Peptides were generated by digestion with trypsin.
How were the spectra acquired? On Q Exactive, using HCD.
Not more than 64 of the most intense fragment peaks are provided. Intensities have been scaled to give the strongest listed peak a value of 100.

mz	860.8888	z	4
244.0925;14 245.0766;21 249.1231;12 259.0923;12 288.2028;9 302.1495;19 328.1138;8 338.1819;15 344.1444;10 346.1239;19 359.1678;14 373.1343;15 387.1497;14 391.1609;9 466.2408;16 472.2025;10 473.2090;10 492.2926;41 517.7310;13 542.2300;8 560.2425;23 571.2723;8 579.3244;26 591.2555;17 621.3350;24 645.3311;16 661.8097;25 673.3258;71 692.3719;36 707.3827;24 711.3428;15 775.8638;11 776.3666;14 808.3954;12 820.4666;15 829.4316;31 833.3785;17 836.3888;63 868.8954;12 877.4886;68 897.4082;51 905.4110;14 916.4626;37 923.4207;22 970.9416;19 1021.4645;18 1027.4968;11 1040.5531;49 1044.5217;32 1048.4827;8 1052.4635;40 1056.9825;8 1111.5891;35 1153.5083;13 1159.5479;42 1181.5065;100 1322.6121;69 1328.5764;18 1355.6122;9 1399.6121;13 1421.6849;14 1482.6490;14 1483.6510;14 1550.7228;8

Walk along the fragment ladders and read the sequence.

Precursor m/z 860.8888, charge 4+, neutral mass 3439.526 Da.

y series, C-terminal residue first, counted from water plus a proton (19.018):
y2 288.2028: +269.1850 = maybe L/I + R; order not shown
y4 492.2926: +204.0898 = maybe F + G; order not shown
y5 621.3350: +129.0424 = E
y6 692.3719: +71.0369 = A
y7 829.4316: +137.0597 = H
y8 916.4626: +87.0310 = S
y9 1044.5217: +128.0591 = Q
y10 1159.5479: +115.0262 = D
y11 1322.6121: +163.0642 = Y
y12 1421.6849: +99.0728 = V
y13 1550.7228: +129.0379 = E
Delta mass, final y ion to intact peptide (MH+): 1889.81 = a gap that this step does not resolve

b ladder as read from the N-terminus, with a proton (1.007) as the base:
b? 359.1678: +358.1605 = a gap that this step does not resolve
b? 473.2090: +114.0412 = N
b? 560.2425: +87.0335 = S
b? 673.3258: +113.0833 = L/I
b? 836.3888: +163.0630 = Y
b? 923.4207: +87.0319 = S
b? 1052.4635: +129.0428 = E
b? 1181.5065: +129.0430 = E
b? 1328.5764: +147.0699 = F
b? 1399.6121: +71.0357 = A

Joining the ladders at b 1399.6121 and y 1550.7228: 491.21 = a gap that this step does not resolve

These singly charged ions give only part of the sequence: [358.1605 Da]NSLYSEEFA[491.21 Da]EVYDQSHAE[204.0898 Da][269.1850 Da]. L stands for leucine or isoleucine, which have the same mass.

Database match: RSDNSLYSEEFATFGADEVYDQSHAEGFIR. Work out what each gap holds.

The gap of 358.1605 is RSD, calculated 358.160.
The gap of 491.21 is TFGAD, calculated 491.202.
The gap of 204.0898 is GF, calculated 204.090.
The gap of 269.1850 is IR, calculated 269.185.
Peptide mass: 3439.523 Da (calculated).

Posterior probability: 0.99
Annotation: 1181.5065 b10, 673.3258 b6, 1322.6121 y11, 836.3888 b7, 897.4082 y16++, 1159.5479 y10, 492.2926 y4, 1052.4635 b9, 916.4626 y8, 692.3719 y6, 1044.5217 y9, 829.4316 y7, 661.8097 y11++, 621.3350 y5, 560.2425 b5, 923.4207 b8, 245.0766 internal-DE, 346.1239 internal-SEE, 970.9416 y17++, 1328.5764 b11, 1021.4645 y18++, 591.2555 b10++, 833.3785 y14++, 645.3311 a6, 373.1343 internal-GADE, 711.3428 y12++, 359.1678 b3, 1421.6849 y12, 1483.6510 b13-H2O isotope, 776.3666 y13++ isotope, 905.4110 b8-H2O, 1482.6490 b13-H2O, 244.0925 internal-DQ, 1153.5083 a10, 1399.6121 b12, 517.7310 b9-H2O++, 808.3954 a7, 868.8954 y15++, 259.0923 internal-EE, 249.1231 internal-TF, 1027.4968 y9-NH3, 775.8638 y13++, 344.1444 internal-DEV, 473.2090 b4, 288.2028 y2, 391.1609 internal-FGAD, 542.2300 b5-H2O, 571.2723 y10-H2O++, 1056.9825 y19++, 1550.7228 y13, 328.1138 internal-SEE-H2O